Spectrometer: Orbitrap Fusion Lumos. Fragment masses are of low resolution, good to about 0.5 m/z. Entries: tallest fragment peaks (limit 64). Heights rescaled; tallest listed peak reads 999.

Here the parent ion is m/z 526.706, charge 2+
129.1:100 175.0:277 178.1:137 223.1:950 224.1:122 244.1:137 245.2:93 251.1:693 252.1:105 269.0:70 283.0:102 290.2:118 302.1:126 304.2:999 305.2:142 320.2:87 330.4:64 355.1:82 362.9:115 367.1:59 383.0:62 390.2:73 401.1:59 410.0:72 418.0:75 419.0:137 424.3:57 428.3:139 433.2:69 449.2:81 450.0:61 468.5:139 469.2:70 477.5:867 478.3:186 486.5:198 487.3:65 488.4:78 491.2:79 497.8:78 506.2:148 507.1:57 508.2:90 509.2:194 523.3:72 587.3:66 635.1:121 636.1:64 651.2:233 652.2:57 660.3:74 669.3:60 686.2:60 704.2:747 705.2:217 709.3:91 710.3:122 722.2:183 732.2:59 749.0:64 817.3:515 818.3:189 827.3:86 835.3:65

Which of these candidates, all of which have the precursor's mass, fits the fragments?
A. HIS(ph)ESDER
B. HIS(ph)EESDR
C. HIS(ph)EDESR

Answer A: HIS(ph)ESDER. Matched b and y ion counts: 8 for A, 6 for B and 5 for C.

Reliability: 98%
Labelled peaks: 304.2 -> y2, 223.1 -> a2, 477.5 -> precursor-H3PO4(2+), 704.2 -> y6-H3PO4, 251.1 -> b2, 817.3 -> y7-H3PO4, 175.0 -> y1, 651.2 -> b6-H3PO4, 705.2 -> y6-H3PO4 13C, 818.3 -> y7-H3PO4 13C, 506.2 -> y4, 419.0 -> y3, 635.1 -> y5, 320.2 -> b3-H3PO4, 449.2 -> b4-H3PO4, 418.0 -> b3, 390.2 -> a3, 636.1 -> y5 13C, 749.0 -> b6, 507.1 -> y4 13C, 652.2 -> b6-H3PO4 13C